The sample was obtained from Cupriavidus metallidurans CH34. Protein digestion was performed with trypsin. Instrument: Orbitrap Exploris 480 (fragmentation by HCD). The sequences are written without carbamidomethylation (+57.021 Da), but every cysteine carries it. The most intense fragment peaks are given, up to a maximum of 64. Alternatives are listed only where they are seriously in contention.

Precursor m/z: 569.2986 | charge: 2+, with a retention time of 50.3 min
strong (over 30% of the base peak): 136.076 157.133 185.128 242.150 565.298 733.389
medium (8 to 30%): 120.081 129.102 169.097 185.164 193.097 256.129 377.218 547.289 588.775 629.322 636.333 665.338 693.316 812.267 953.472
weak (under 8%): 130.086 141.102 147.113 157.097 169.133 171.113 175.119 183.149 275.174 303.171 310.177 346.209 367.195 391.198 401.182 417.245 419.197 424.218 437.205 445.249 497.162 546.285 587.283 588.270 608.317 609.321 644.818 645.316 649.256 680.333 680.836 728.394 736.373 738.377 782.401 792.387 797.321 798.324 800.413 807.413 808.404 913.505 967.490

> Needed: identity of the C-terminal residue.
Lysine, symbol K.

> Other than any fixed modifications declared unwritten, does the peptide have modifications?
No, none to report.

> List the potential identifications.
1. ALGYPAPGTYK: confident

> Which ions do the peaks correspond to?
* 129.102 = y(1)-H2O
* 130.086 = y(1)-NH3
* 136.076 = immonium Y
* 141.102 = internal-PA-CO
* 147.113 = y(1)
* 157.133 = a(2)
* 169.097 = internal-PA
* 171.113 = internal-LG
* 185.128 = b(2)
* 242.150 = b(3)
* 256.129 = internal-PGT
* 310.177 = y(2)
* 367.195 = y(7)++
* 424.218 = internal-PAPGT
* 547.289 = y(5)-H2O
* 565.298 = y(5)
* 587.283 = internal-PAPGTY
* 636.333 = y(6)
* 733.389 = y(7)
* 953.472 = y(9)
Probable co-eluting peptide: KVEVAEGSLVM[Oxidation]EAAQK, charge 3, m/z 568.97; its peaks: y(3) 346.209, y(4) 417.245, y(5) 546.285, y(7) 792.387, b(8) 800.413